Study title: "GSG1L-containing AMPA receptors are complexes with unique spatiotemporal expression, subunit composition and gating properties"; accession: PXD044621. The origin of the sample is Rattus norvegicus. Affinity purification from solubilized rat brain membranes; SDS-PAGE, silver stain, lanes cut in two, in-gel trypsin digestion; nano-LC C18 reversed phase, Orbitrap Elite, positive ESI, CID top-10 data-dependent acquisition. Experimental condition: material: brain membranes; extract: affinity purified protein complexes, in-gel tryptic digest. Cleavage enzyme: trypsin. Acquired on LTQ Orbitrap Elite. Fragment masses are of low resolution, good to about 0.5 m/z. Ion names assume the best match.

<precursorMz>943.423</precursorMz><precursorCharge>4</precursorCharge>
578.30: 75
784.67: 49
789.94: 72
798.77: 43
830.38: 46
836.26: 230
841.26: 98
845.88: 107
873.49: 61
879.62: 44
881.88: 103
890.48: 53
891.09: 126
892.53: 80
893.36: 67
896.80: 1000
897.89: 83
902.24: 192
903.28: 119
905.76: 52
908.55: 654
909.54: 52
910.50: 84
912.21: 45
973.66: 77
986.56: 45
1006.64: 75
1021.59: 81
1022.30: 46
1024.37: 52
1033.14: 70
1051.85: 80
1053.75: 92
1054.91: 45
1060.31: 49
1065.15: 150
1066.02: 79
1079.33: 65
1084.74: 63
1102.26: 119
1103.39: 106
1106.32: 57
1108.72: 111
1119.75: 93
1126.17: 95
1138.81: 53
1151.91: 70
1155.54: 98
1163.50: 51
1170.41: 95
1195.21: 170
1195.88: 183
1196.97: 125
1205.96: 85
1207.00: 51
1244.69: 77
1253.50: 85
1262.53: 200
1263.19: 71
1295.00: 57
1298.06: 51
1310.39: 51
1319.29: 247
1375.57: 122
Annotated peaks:
ion	m/z
y5	578.30
y7	836.26
y9	1021.59
b18(2+)	1084.74
b20(2+)	1155.54
b21(2+)	1205.96
b22(2+)	1262.53
b23(2+)	1319.29
b24(2+)	1375.57
Potential peptides:
#1 AAC(+57.02)EQLHQQQ(+0.98)QQQQEETTAATLLLQGEEEGEED, probability 15%
#2 AAC(+57.02)EQLHQQQQQQQ(+0.98)EETTAATLLLQGEEEGEED, probability 15%
#3 AAC(+57.02)EQLHQQ(+0.98)QQQQQEETTAATLLLQGEEEGEED, probability 10%
#4 AAC(+57.02)EQ(+0.98)LHQQQQQQQEETTAATLLLQGEEEGEED, probability 10%
Positional isomers that this scan does not fully resolve.
Precursor neutral mass: 3769.663 Da